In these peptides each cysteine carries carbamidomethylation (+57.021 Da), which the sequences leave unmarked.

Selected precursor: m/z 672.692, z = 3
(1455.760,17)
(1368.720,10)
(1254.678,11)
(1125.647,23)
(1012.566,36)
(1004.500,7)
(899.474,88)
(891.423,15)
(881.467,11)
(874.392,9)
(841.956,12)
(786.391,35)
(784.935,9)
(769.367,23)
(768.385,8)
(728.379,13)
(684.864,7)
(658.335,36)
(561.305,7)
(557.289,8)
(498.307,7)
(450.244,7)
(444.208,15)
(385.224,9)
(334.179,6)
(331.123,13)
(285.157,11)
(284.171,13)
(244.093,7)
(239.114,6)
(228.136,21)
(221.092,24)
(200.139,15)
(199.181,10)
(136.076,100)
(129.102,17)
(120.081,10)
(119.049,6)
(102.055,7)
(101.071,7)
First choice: YGINLSNELILQCLTHK
Confidence: near certain, 99%
Modifications: only the fixed ones
Formula: C89H146N24O27S
Neutral mass: 2015.054 Da
Residues the ladder does not order: Y1-G2, H16-K17
Fragment ions:
ion	m/z
Imm-Q	101.071
Imm-E	102.055
y1-H2O	129.102
Imm-Y	136.076
internal IN-CO	200.139
b2	221.092
internal IN	228.136
internal TH	239.114
internal NE	244.093
y2	284.171
internal GIN	285.157
internal SNE	331.123
b3	334.179
y3	385.224
internal LSNE	444.208
y7^2	450.244
y4	498.307
b5	561.305
y5	658.335
y11^2	684.864
y12^2	728.379
y6-H2O	768.385
y6-NH3	769.367
y13^2	784.935
y6	786.391
y14^2	841.956
b8-NH3	874.392
y7-H2O	881.467
b8	891.423
y7	899.474
b9	1004.500
y8	1012.566
y9	1125.647
y10	1254.678
y11	1368.720
y12	1455.760

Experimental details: Sampled organism(s): Saccharomyces cerevisiae. Mitochondria solubilised in digitonin for blue-native PAGE slices, or in Laemmli buffer for SDS-PAGE sections; in-gel tryptic digestion; nano-LC C18 reversed phase; Orbitrap Exploris 480, positive mode, data-dependent HCD MS/MS, label-free. Sample details: material: mitochondria. Cleaved with trypsin. The instrument was Orbitrap Exploris 480.